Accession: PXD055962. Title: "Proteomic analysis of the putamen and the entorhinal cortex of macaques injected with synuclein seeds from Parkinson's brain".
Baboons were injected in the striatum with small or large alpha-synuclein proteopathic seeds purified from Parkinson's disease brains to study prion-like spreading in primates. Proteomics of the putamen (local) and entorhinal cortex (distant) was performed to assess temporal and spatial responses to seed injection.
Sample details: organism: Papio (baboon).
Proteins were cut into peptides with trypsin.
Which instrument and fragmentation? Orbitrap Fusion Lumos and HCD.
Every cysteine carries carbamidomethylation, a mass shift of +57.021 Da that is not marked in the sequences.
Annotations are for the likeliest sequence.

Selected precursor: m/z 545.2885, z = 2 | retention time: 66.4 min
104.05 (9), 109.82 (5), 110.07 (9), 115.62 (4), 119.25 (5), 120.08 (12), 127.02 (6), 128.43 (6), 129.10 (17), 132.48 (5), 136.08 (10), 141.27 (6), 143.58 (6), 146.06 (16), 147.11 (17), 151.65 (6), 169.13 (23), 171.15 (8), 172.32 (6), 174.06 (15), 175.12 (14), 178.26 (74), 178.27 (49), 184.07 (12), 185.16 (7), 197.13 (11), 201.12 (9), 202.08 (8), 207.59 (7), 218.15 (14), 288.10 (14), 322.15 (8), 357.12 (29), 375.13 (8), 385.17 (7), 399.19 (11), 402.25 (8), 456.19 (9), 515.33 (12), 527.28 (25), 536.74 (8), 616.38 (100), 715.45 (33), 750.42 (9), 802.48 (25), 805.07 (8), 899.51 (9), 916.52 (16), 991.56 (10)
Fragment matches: y1 +R 175.12 | y3 +NL 402.25 | y4 +L 515.33 | y5 +T 616.38 | y6 +V 715.45 | y7 +S 802.48 | y8 +N 916.52 | b1 +(ac)-M 174.06 | b2 +N 288.10 | b3 +S 375.13 | b3-H2O 357.12 | b4-H2O 456.19 | a1 146.06 | int(NS-H2O) 184.07 | int(VT) 201.12 | int(NS) 202.08 | imm(M) 104.05
Sequences that fit:
  (ac)-MNSVTLNLR (confident)
Chemical formula: C45H80N14O15S | Theoretical neutral mass: 1088.5648 Da | Mass error: -2.2 ppm